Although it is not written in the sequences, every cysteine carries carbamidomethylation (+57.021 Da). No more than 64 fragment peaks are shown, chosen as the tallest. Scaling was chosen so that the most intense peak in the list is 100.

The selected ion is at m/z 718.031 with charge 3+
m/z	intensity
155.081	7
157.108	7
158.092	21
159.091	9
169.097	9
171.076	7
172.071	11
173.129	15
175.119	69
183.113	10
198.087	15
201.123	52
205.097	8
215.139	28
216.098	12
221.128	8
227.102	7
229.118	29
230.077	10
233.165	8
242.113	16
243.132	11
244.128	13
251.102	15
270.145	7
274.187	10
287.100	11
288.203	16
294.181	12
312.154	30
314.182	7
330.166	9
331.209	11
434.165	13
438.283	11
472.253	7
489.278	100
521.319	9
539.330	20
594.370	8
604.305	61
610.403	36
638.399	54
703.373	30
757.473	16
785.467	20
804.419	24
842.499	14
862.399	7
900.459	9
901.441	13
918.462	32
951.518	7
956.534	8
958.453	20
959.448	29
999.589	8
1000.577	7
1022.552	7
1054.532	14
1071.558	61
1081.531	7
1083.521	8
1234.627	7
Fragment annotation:
* 175.119 = y1
* 274.187 = y2
* 331.209 = y3
* 489.278 = y5
* 604.305 = y6
* 703.373 = y7
* 804.419 = y8
* 918.462 = y9
* 1081.531 = y10
* 438.283 = b4
* 539.330 = b5
* 638.399 = b6
* 785.467 = b7
* 956.534 = b9
* 1071.558 = b10
* 1234.627 = b11
* 157.108 = y1-H2O
* 158.092 = y1-NH3
* 314.182 = y3-NH3
* 472.253 = y5-NH3
* 900.459 = y9-H2O
* 901.441 = y9-NH3
* 521.319 = b5-H2O
* 1054.532 = b10-NH3
* 610.403 = a6
* 757.473 = a7
* 169.097 = internal-PA
* 172.071 = internal-GN
* 173.129 = internal-TV-CO
* 183.113 = internal-TV-H2O
* 198.087 = internal-NT-H2O
* 201.123 = internal-TV
* 205.097 = internal-FG
* 215.139 = internal-LT
* 216.098 = internal-NT
* 230.077 = internal-ND
* 287.100 = internal-GND
* 434.165 = internal-FGND
Putative peptide: RPALTVFGNDYNTVDGTGVR [99%]
Calculated mass: 2151.0709 Da | Bonds covered: 14 of 19 | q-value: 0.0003 | Precursor neutral mass: 2151.071 Da

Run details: Enzyme used for proteolysis: trypsin. Tandem mass spectra were obtained by HCD.